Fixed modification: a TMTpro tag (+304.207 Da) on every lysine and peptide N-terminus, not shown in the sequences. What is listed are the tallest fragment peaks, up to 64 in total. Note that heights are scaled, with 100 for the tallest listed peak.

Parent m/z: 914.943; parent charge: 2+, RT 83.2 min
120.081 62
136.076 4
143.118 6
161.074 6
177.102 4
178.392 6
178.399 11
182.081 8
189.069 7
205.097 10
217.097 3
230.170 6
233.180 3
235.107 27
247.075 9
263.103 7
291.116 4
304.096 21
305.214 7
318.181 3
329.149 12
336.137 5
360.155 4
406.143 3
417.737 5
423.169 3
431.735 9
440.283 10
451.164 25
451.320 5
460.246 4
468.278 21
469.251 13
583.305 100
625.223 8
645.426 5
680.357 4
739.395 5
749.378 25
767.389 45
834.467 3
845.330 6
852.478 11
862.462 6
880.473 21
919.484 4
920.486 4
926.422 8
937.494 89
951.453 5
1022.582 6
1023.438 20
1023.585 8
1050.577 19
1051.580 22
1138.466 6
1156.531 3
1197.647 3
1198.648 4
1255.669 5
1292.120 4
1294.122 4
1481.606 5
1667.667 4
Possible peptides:
1. YDPSIGIFGMDFY	99%
Modifications: only the fixed ones; Molecular formula: C81[13C]7H122N14[15N]2O24S; Calculated monoisotopic mass: 1827.8714 Da; Share of listed intensity explained: 78%; Bond coverage: 10 of 12; Measured neutral mass: 1827.871 Da; Residues the ladder does not order: G9-D11
Marked peaks: b2 (583.31), b6 (937.49), imm(F) (120.08), b4 (767.39), internal-DF-CO (235.11), b4-H2O (749.38), internal-FGMD (451.16), b7+i (1051.58), b5 (880.47), internal-GMD (304.10), b1 (468.28), b7 (1050.58), y2 (329.15), a5 (852.48), internal-FG (205.10), a1 (440.28), internal-MD (247.08), y1 (182.08), a7+i (1023.59), internal-DF (263.10), cleaved tag (305.21), internal-GM (189.07), a7 (1022.58), internal-GM-CO (161.07), b5-H2O (862.46), a4 (739.40), internal-FGM (336.14), imm(Y) (136.08), b3 (680.36), b6-H2O+i (920.49), b6-H2O (919.48), b8+i (1198.65), internal-FG-CO (177.10), internal-GIF (318.18), b8 (1197.65)

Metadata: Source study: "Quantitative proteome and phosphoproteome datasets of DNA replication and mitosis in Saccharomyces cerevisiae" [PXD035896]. organism=Saccharomyces cerevisiae. Cells harvested by centrifugation, rinsed with 20% TCA, digested, TMT-labelled and multiplexed; proteome and phosphopeptide-enriched fractions analysed on Orbitrap Fusion Lumos and Orbitrap Eclipse. Proteolysis: trypsin. Fragmentation technique: HCD.